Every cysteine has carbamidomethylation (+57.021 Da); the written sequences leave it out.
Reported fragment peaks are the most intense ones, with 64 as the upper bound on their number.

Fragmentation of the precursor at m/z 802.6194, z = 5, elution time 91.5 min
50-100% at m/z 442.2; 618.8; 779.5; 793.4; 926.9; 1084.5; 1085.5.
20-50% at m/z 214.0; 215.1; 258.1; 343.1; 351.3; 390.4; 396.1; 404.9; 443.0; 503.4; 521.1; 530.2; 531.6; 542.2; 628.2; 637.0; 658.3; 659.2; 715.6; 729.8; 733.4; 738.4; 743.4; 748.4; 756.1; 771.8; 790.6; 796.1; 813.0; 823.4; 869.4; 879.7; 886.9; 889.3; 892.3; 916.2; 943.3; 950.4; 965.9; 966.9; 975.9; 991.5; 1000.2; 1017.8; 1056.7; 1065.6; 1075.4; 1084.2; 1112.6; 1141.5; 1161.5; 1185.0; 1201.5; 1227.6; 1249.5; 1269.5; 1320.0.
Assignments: none
Hits: no reliable match

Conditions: The proteins underwent trypsin digestion. Fragmented by HCD. Expect fragment mass errors of up to 0.5 m/z.